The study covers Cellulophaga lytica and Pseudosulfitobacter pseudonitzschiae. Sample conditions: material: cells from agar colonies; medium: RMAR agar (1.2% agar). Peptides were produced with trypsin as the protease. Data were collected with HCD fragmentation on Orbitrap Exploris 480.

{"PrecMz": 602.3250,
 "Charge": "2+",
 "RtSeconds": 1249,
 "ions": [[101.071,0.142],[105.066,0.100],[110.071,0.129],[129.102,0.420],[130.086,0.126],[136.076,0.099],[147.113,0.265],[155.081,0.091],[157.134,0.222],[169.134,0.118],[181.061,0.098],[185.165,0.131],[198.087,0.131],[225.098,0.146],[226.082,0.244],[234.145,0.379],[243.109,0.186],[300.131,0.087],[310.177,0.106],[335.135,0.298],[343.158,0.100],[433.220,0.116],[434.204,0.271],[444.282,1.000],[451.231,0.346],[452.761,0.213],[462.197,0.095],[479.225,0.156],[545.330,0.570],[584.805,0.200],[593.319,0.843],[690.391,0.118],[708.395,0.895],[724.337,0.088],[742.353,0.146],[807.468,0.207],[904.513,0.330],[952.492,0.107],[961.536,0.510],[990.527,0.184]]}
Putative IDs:
* QNGPVYTPLSK, probability 99%
PTMs: none | Chemical formula: C54H86N14O17 | Theoretical neutral mass: 1202.6295 Da | Precursor mass error: +4.9 ppm | Cleavages seen: 8 of 10 | Source protein: Zinc-dependent metalloprotease (Celly_1656, F0RAS4) | Residues: 634-644 | Species: Cellulophaga lytica | Precursor neutral mass: 1202.635 Da
Assigned peaks: 147.11 [y1]; 234.15 [y2]; 444.28 [y4]; 545.33 [y5]; 708.40 [y6]; 807.47 [y7]; 904.51 [y8]; 452.76 [y8^2]; 961.54 [y9]; 243.11 [b2]; 300.13 [b3]; 129.10 [y1-H2O]; 130.09 [y1-NH3]; 225.10 [b2-H2O]; 226.08 [b2-NH3]; 479.23 [b5-NH3]; 742.35 [b7-H2O]; 952.49 [b9-H2O]; 101.07 [a1]; 593.32 [p-H2O^2]; 155.08 [int GP]; 136.08 [Imm-Y]